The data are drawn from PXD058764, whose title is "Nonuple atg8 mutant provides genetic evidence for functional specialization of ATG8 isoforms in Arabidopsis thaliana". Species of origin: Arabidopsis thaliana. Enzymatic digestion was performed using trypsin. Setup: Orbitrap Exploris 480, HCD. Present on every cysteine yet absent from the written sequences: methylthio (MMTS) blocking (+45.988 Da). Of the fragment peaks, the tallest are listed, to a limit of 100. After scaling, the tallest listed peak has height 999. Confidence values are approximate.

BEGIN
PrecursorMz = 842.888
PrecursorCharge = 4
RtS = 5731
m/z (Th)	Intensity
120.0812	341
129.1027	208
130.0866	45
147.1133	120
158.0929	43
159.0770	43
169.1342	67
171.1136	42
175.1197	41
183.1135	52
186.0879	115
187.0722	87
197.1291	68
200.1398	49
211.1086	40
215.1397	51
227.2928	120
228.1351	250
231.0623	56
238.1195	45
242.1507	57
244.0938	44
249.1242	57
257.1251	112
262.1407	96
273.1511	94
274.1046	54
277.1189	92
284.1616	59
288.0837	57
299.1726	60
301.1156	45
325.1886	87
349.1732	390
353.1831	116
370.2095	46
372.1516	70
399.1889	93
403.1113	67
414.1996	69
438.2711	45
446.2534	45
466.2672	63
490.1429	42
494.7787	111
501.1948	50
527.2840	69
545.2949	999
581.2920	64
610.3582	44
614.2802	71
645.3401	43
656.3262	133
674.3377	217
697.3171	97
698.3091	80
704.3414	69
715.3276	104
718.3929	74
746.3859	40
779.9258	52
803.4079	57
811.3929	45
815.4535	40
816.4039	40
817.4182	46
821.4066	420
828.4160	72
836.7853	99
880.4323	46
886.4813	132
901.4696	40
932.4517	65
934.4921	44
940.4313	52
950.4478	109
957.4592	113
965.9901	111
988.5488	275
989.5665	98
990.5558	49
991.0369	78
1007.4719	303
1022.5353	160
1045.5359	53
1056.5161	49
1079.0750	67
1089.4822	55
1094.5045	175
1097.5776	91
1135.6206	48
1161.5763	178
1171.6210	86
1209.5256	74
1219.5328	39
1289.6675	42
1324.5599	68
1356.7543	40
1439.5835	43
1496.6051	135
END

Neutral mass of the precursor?
3367.523 Da, i.e. (m/z − 1.00728) × 4.

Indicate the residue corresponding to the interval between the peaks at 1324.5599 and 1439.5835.
Observed difference: 115.0236. Matching residue: aspartate (D). Residue mass: 115.0269.

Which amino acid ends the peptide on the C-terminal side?
It is lysine (K).

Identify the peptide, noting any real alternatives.
INADAETLEVANKFDQIGDDDSGEFEPVSDK
How sure: almost certain

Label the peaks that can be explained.
* 147.1133 = y1
* 262.1407 = y2
* 349.1732 = y3
* 545.2949 = y5
* 273.1511 = y5++
* 674.3377 = y6
* 821.4066 = y7
* 950.4478 = y8
* 1007.4719 = y9
* 1094.5045 = y10
* 1209.5256 = y11
* 1324.5599 = y12
* 1439.5835 = y13
* 1496.6051 = y14
* 228.1351 = b2
* 299.1726 = b3
* 414.1996 = b4
* 614.2802 = b6
* 715.3276 = b7
* 828.4160 = b8
* 957.4592 = b9
* 1056.5161 = b10
* 816.4039 = b15++
* 880.4323 = b16++
* 129.1027 = y1-H2O
* 130.0866 = y1-NH3
* 527.2840 = y5-H2O
* 656.3262 = y6-H2O
* 211.1086 = b2-NH3
* 697.3171 = b7-H2O
* 811.3929 = b8-NH3
* 940.4313 = b9-NH3
* 200.1398 = a2
* 158.0929 = int NA-CO
* 159.0770 = int AD-CO
* 169.1342 = int PV-CO
* 171.1136 = int VA
* 186.0879 = int NA
* 187.0722 = int AD
* 197.1291 = int PV
* 215.1397 = int TL
* 231.0623 = int DD
* 242.1507 = int QI
* 244.0938 = int DQ
* 249.1242 = int EF-CO
* 274.1046 = int SGE
* 277.1189 = int EF
* 284.1616 = int PVS
* 288.0837 = int GDD
* 301.1156 = int NAD
* 372.1516 = int NADA
* 399.1889 = int PVSD
* 403.1113 = int GDDD
* 120.0812 = imm(F)

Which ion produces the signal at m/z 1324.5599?
For m/z 1324.5599, the assignment is y12: the last 12 residues (DDSGEFEPVSDK), charge 1+.

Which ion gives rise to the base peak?
The peak at m/z 545.2949 belongs to y5, i.e. the last 5 residues (PVSDK), charge 1+.

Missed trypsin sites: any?
1, namely after K13.